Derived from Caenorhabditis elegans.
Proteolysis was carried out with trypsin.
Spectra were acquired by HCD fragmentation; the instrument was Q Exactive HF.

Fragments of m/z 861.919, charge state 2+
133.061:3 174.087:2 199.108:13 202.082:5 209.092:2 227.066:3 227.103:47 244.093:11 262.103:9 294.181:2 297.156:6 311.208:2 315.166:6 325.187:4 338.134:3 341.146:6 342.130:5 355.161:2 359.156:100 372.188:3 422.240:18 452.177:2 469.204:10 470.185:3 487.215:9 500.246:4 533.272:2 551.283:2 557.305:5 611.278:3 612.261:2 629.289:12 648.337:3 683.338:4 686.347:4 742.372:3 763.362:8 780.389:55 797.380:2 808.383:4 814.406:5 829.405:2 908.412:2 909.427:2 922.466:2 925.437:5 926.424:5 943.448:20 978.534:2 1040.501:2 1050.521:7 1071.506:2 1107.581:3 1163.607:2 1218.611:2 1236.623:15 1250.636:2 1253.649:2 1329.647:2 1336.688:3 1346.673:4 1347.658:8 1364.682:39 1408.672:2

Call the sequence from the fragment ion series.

Since the precursor at m/z 861.919 has charge 2+, its neutral mass is 1721.823 Da.

We read the y series from the C-terminus, starting from water plus a proton (19.018):
y1 133.061: +114.043 = N
y2 262.103: +129.042 = E
y3 359.156: +97.053 = P
y4 487.215: +128.059 = Q
y6 683.338: +196.123 = possibly P + V (order not shown)
y7 780.389: +97.051 = P
y8 909.427: +129.038 = E
y 1408.672: +499.245 = a gap (residues unknown)
Subtract the last y ion from the whole peptide (MH+): 314.16 = possibly K + W (order not shown)

b series, read from the N-terminus, beginning at a proton (1.007):
b2 202.082: +201.075 = possibly N + S (order not shown)
b3 315.166: +113.084 = L/I
b 557.305: +242.139 = possibly E + L/I, or K + N (order not shown)
b 686.347: +129.042 = E
b 814.406: +128.059 = Q
b 943.448: +129.042 = E
b 1040.501: +97.053 = P
b 1236.623: +196.122 = possibly P + V (order not shown)
b 1364.682: +128.059 = Q
What remains between the final b ion and the whole peptide (MH+, less water)? 340.14 = a gap (residues unknown)

From these steps alone: [201.075 Da]L[242.139 Da]EQEP[196.122 Da]QPEN. Leu and Ile weigh the same, so both are written L.

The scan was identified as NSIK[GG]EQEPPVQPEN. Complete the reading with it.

Gap 201.075 -> NS (201.075)
Gap 242.139 -> K[GG] (242.138)
Gap 196.122 -> PV (196.121)
Calculated mass 1721.822 Da; observed 1721.823 Da.

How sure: almost certain
Fragment assignments: 133.061 (y1), 262.103 (y2), 359.156 (y3), 487.215 (y4), 683.338 (y6), 780.389 (y7), 909.427 (y8), 1408.672 (y11), 202.082 (b2), 315.166 (b3), 557.305 (b4), 686.347 (b5), 814.406 (b6), 943.448 (b7), 1040.501 (b8), 1236.623 (b10), 1364.682 (b11), 244.093 (y2-H2O), 341.146 (y3-H2O), 342.130 (y3-NH3), 469.204 (y4-H2O), 470.185 (y4-NH3), 763.362 (y7-NH3), 297.156 (b3-H2O), 797.380 (b6-NH3), 925.437 (b7-H2O), 926.424 (b7-NH3), 1218.611 (b10-H2O), 1346.673 (b11-H2O), 1347.658 (b11-NH3), 174.087 (a2), 1336.688 (a11), 199.108 (internal-EP-CO), 209.092 (internal-EP-H2O), 227.103 (internal-EP), 294.181 (internal-PPV), 325.187 (internal-PVQ), 355.161 (internal-QEP), 372.188 (internal-K[GG]E), 422.240 (internal-PPVQ), 500.246 (internal-K[GG]EQ), 551.283 (internal-PVQPE), 629.289 (internal-K[GG]EQE), 648.337 (internal-PPVQPE)